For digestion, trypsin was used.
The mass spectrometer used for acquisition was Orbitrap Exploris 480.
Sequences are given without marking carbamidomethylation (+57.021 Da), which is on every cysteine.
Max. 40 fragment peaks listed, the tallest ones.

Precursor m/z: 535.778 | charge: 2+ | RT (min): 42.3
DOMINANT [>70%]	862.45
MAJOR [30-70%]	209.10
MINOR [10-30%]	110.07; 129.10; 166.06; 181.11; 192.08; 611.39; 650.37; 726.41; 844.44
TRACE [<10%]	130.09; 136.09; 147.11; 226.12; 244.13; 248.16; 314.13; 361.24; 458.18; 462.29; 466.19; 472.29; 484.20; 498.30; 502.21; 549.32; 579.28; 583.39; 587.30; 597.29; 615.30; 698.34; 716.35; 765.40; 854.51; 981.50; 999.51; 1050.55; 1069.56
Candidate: AHPDTSTLTK - 0.99
PTMs: none | Calculated mass: 1069.5404 Da | Intensity explained: 66% | Bond coverage: 9 of 9 | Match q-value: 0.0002 | Precursor neutral mass: 1069.541 Da
Peak annotations:
147.11,y1
248.16,y2
361.24,y3
462.29,y4
549.32,y5
650.37,y6
765.40,y7
862.45,y8
999.51,y9
209.10,b2
129.10,y1-H2O
130.09,y1-NH3
844.44,y8-H2O
981.50,y9-H2O
181.11,a2
314.13,internal PDT
502.21,internal PDTST
615.30,internal PDTSTL
110.07,imm H